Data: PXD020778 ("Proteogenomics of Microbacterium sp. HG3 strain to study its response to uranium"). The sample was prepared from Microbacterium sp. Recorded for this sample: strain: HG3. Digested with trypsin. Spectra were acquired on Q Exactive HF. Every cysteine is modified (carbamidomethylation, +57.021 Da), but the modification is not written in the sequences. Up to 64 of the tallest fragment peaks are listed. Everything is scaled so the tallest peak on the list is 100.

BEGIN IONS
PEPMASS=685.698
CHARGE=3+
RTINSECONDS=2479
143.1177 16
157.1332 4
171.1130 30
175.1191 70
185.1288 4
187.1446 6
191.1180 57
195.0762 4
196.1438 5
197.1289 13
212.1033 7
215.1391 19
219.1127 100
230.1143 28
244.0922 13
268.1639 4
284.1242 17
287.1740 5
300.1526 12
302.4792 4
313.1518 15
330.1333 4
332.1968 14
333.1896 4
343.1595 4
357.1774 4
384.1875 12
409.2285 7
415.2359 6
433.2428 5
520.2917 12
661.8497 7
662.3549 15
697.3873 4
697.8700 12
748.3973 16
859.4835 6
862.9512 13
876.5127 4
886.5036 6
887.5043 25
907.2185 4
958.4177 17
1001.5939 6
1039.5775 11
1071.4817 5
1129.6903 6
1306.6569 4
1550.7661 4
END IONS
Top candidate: FAITQTAPADYPTIRPHR
Conf.: 0.99
PTMs: none
Backbone bonds with an ion: 9 of 17
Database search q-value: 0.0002
Explained peaks: 175.1191 is y1 +R | 409.2285 is y3 +PH | 876.5127 is y7 | 1039.5775 is y8 +Y | 520.2917 is y8(2+) | 661.8497 is y11(2+) +PAD | 219.1127 is b2 +FA | 332.1968 is b3 +I | 433.2428 is b4 +T | 662.3549 is b6 +QT | 859.4835 is y7-NH3 | 415.2359 is b4-H2O | 191.1180 is a2 | 157.1332 is int(AI-CO) | 185.1288 is int(AI) | 187.1446 is int(IT-CO) | 197.1289 is int(IT-H2O) | 212.1033 is int(TQ-H2O) | 215.1391 is int(IT) | 230.1143 is int(TQ) | 284.1242 is int(PAD)